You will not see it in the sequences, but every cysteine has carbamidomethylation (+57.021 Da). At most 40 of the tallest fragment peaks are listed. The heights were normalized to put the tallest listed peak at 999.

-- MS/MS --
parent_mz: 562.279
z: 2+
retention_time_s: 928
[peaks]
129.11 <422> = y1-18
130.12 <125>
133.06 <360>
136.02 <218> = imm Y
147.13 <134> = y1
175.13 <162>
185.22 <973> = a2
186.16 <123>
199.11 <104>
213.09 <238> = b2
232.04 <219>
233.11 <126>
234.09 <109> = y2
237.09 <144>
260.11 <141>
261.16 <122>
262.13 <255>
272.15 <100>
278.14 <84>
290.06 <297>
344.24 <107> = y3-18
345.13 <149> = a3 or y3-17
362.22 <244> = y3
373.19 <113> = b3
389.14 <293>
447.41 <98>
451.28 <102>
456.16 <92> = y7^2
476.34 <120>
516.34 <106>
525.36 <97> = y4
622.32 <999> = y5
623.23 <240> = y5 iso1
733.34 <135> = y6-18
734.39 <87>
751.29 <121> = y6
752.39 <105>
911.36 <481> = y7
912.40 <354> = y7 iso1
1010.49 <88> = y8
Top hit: LVCEPYQSK (very strong)
Modifications: only the fixed ones
Monoisotopic mass: 1122.5379 Da
Share of listed intensity explained: 62%
Bonds covered: 8 of 8
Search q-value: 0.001
Observed mass: 1122.543 Da
Order taken from the database: none

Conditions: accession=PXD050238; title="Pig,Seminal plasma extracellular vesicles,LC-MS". The sample was obtained from Sus scrofa domesticus. The sample: strain: Yorkshire; material: seminal plasma extracellular vesicles; extract: ultracentrifugation-isolated vesicles, urea lysis, FASP trypsin digest. The digesting enzyme was trypsin. Fragmentation: HCD; instrument: Orbitrap Fusion. Expect fragment mass errors of up to 0.5 m/z.